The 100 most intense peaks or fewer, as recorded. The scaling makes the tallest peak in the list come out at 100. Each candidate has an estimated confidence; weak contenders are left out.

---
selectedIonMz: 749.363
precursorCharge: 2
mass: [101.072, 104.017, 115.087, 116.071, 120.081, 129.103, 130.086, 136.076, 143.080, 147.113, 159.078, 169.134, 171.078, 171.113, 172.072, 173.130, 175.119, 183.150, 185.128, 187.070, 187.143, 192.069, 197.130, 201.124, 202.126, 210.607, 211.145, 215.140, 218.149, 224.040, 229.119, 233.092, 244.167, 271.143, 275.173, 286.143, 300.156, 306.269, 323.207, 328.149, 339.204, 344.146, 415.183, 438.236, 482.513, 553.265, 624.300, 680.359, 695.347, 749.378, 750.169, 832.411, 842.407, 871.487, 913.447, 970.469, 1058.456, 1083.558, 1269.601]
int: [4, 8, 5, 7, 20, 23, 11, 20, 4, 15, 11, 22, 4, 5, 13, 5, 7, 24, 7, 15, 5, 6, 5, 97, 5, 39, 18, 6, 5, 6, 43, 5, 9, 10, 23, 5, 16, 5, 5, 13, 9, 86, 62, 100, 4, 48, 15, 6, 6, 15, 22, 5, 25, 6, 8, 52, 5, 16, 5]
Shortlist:
* DIDALGAFAAN[Deamidated]YGAK 99%
Modifications: deamidation on N11 | Formula: C67H100N16O23 | Theoretical neutral mass: 1496.7147 Da | Cleavages seen: 13 of 14 | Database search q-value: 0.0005 | Protein match: Aspartate--tRNA(Asp/Asn) ligase (aspS, O32038) | Residues: 340-354 | Neutral mass: 1496.711 Da | Order not shown by the fragments: D1-I2
Assignments: 147.113 y1 | 218.149 y2 | 275.173 y3 | 438.236 y4 | 553.265 y5 | 624.300 y6 | 695.347 y7 | 842.407 y8 | 913.447 y9 | 970.469 y10 | 1083.558 y11 | 1269.601 y13 | 229.119 b2 | 344.146 b3 | 415.183 b4 | 129.103 y1-H2O | 130.086 y1-NH3 | 201.124 a2 | 159.078 int DA-CO | 171.113 int LG | 185.128 int AL | 187.070 int DA | 300.156 int IDA | 120.081 immonium F | 136.076 immonium Y | 202.126 a2 13C

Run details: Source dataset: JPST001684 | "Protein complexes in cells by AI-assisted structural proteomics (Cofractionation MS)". The sample was prepared from Bacillus subtilis subsp. subtilis str. 168. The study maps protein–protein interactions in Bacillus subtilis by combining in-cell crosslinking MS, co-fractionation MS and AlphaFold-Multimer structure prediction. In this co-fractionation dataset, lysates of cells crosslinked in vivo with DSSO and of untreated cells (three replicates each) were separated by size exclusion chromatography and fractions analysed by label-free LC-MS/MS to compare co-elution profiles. Sample details: strain: 168. The protein sample was treated with trypsin for digestion. The measurements were made on Q Exactive.